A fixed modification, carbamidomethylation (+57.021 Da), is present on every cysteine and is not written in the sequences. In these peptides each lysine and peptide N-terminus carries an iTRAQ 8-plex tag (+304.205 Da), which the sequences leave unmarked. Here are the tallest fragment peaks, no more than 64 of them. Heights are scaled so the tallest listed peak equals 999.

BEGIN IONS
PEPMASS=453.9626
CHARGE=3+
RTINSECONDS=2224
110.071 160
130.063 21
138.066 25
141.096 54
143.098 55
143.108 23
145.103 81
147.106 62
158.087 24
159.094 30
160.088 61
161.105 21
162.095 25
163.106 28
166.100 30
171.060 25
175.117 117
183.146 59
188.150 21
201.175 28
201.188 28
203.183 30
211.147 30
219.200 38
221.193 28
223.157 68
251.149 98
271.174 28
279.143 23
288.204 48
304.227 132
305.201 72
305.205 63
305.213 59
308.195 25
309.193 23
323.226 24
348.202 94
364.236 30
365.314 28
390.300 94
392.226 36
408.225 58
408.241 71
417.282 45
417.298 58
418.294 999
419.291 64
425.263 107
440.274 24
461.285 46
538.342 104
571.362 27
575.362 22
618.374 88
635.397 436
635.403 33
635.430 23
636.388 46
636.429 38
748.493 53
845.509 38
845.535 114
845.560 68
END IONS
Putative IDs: {"LPPLPLHIR": "99%"}
PTMs: only the fixed ones | Error: -3.3 ppm | Bond coverage: 8 of 8 | From protein: Phosphatase and actin regulator 4 (Phactr4, Q501J7) | Residues: 405-413 | Organism: Mus musculus | Residues whose order the peaks leave open: none
Peak identities: 175.117 y1+, 288.204 y2+, 425.263 y3+, 538.342 y4+, 635.397 y5+, 748.493 y6+, 845.535 y7+, 418.294 b1+, 271.174 y2-NH3+, 408.241 y3-NH3+, 618.374 y5-NH3+, 390.300 a1+, 223.157 internal LH-CO, 251.149 internal LH, 308.195 internal PPL, 348.202 internal PLH, 364.236 internal LHI, 461.285 internal LPLH, 110.071 imm. H, 305.213 tag ion

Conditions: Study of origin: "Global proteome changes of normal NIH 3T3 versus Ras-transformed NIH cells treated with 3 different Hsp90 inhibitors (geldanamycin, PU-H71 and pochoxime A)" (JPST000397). The sample comes from Mus musculus. Sample details: material: cultured fibroblast cells; time: 24 h treatment; medium: DMEM with 10% fetal bovine serum; mixed in run: normal NIH-3T3 and Ras-transformed NIH-3T3 cells treated with vehicle (DMSO), geldanamycin, PU-H71 or pochoxime A. Proteolysis: trypsin. MS/MS acquired on TripleTOF 5600.